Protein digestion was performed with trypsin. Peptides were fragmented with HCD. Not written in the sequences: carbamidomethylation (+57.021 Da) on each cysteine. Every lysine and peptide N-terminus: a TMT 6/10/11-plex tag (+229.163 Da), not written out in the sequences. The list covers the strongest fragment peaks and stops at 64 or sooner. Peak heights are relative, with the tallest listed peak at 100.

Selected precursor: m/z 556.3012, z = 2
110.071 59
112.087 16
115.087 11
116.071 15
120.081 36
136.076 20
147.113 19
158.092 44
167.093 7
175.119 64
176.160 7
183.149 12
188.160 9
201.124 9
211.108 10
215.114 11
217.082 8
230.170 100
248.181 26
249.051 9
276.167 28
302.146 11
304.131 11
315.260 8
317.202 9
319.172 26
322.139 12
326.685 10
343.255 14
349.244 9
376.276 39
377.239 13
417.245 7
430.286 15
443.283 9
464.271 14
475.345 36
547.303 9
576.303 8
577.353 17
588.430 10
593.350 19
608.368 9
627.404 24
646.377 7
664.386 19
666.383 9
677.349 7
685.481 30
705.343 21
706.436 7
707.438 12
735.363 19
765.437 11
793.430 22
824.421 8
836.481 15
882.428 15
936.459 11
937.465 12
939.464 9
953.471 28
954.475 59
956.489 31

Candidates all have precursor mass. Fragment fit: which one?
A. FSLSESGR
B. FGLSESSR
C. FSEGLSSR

Candidate A.

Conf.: almost certain, 99%
Ions assigned: 175.119 is y1, 319.172 is y3, 735.363 is y7, 377.239 is b1, 464.271 is b2, 577.353 is b3, 664.386 is b4, 793.430 is b5, 158.092 is y1-NH3, 215.114 is y2-NH3, 302.146 is y3-NH3, 646.377 is b4-H2O, 349.244 is a1, 765.437 is a5, 112.087 is Imm-R-NH3, 120.081 is Imm-F, 230.170 is cleaved tag